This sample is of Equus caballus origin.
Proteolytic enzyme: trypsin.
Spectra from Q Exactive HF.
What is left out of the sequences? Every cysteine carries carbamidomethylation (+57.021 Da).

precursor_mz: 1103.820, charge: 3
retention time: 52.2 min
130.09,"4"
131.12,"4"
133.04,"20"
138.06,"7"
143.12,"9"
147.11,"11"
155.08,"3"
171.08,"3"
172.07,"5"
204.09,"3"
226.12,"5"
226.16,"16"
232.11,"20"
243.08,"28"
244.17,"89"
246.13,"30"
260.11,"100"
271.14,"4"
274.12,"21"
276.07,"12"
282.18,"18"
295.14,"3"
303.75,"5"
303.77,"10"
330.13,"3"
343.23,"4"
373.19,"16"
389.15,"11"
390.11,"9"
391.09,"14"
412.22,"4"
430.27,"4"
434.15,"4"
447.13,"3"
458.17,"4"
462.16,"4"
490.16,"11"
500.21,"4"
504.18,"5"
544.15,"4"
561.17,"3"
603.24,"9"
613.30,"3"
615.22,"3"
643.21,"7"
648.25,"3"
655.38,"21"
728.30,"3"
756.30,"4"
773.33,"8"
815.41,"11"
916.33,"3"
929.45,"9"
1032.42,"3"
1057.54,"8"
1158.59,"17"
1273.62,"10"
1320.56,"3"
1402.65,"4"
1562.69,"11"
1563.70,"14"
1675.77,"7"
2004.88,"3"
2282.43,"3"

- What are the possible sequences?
  VCICDNGNVLCDDVICEDTKNCPGASVPK
ID confidence: very strong

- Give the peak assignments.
  147.11 → y1
244.17 → y2
343.23 → y3
430.27 → y4
655.38 → y7
815.41 → y8
929.45 → y9
1057.54 → y10
1158.59 → y11
1273.62 → y12
1402.65 → y13
1562.69 → y14
1675.77 → y15
2004.88 → y18
260.11 → b2
373.19 → b3
648.25 → b5
1032.42 → b9
130.09 → y1-NH3
226.16 → y2-H2O
773.33 → y14-NH3^2
916.33 → b8-NH3
232.11 → a2
155.08 → int(PG)
172.07 → int(NG)
226.12 → int(PGA)
246.13 → int(CI-CO)
271.14 → int(GNV)
274.12 → int(CI)
276.07 → int(CD)
330.13 → int(DDV)
389.15 → int(ICD)
390.11 → int(CDN)
391.09 → int(CDD)
412.22 → int(PGASV)
434.15 → int(CIC)
447.13 → int(CDNG)
490.16 → int(CDDV)
504.18 → int(LCDD)
133.04 → C(cam) immonium
1563.70 → y14+i

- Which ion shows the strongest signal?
  The m/z 260.11 peak is b2, meaning the first 2 residues (VC), charge 1+.

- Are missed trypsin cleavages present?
  Cleavage was missed after K20, for a total of 1.

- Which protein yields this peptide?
  Collagen type I alpha 1 chain (COL1A1, A0A9L0RB71), residues 52 to 80.

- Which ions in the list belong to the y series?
  y1, y2, y3, y4, y7, y8, y9, y10, y11, y12, y13, y14, y15 and y18.